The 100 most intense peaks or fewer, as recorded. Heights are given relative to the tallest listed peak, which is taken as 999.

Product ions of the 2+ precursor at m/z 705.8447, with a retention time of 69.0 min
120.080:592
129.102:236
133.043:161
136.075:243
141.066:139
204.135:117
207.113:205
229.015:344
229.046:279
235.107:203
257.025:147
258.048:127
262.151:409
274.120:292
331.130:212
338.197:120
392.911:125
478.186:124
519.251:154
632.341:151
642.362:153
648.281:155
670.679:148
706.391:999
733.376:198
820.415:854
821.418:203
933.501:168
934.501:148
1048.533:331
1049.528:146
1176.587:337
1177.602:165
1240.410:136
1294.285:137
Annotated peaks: 120.080 = imm. F, 207.113 = a2, 235.107 = b2, 262.151 = y2, 274.120 = b3-18, 478.186 = b5, 519.251 = y5, 632.341 = y6, 733.376 = y7, 820.415 = y8, 821.418 = y8 iso1, 933.501 = y9, 934.501 = y9 iso1, 1048.533 = y10, 1049.528 = y10 iso1, 1176.587 = y12
Possible peptides:
- FSGADISTLAADSR, probability 0.99
PTMs: none | Elemental formula: C59H95N17O23 | Calculated monoisotopic mass: 1409.6787 Da | Error: -2.7 ppm | Backbone bonds with an ion: 8 of 13 | Protein match: Kinase non-catalytic C-lobe domain-containing protein 1 (KNDC1, Q76NI1) | Location: 1709-1722 | Neutral mass: 1409.675 Da | Residues the ladder does not order: F1-S2, G3-A4, A10-D12, S13-R14

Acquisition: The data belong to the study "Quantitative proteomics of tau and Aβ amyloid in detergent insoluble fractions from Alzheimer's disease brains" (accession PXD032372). Species sampled: Homo sapiens. The sample: material: frontal cortex; clinical group: Alzheimer's disease. Digestion of the proteins employed trypsin. Instrument and fragmentation method: Orbitrap Eclipse, HCD.